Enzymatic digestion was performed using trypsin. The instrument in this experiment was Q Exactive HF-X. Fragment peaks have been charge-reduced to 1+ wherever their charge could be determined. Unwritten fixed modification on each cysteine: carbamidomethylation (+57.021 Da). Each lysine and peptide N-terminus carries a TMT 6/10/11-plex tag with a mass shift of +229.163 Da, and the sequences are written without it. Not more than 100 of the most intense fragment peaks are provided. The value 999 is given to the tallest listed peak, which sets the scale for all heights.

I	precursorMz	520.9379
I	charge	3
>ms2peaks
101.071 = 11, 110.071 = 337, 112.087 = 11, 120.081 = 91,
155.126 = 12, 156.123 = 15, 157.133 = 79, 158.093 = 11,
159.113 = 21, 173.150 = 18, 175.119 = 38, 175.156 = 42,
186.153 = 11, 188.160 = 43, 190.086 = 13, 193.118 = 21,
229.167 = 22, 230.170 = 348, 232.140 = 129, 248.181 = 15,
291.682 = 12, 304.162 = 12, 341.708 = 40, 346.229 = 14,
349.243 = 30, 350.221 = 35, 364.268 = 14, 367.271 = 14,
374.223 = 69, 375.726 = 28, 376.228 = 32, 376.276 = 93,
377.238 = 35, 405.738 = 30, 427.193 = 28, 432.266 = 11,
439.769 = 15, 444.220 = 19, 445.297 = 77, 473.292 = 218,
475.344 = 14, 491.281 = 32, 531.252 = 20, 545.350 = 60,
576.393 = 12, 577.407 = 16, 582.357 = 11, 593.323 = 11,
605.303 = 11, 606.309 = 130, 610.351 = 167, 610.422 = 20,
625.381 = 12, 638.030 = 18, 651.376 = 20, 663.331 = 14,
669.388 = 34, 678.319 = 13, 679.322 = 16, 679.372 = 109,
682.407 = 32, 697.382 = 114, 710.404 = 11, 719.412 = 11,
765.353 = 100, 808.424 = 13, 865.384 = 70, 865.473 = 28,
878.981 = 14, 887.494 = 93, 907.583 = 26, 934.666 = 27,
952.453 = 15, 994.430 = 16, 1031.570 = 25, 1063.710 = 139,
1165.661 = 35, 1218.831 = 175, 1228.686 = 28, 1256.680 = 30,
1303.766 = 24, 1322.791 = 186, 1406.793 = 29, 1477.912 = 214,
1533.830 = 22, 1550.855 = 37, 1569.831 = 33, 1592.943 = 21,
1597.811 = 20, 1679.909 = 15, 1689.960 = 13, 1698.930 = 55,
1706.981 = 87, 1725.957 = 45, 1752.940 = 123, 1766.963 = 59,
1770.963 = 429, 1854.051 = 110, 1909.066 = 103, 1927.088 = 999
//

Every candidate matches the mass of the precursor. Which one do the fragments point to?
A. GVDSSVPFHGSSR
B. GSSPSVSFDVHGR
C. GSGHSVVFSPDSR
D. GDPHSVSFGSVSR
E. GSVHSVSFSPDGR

E, i.e. GSVHSVSFSPDGR. b and y ions matched to peaks: 1 for A, 3 for B, 2 for C, 1 for D and 10 for E.

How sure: almost certain
Ions assigned: 175.119 = y1+ | 232.140 = y2+ | 444.220 = y4+ | 531.252 = y5+ | 678.319 = y6+ | 765.353 = y7+ | 374.223 = b2+ | 473.292 = b3+ | 610.351 = b4+ | 697.382 = b5+ | 158.093 = y1-NH3+ | 427.193 = y4-NH3+ | 679.372 = b5-H2O+ | 865.473 = b7-H2O+ | 346.229 = a2+ | 445.297 = a3+ | 582.357 = a4+ | 669.388 = a5+ | 110.071 = H immonium | 112.087 = R-NH3 immonium | 120.081 = F immonium | 230.170 = cleaved tag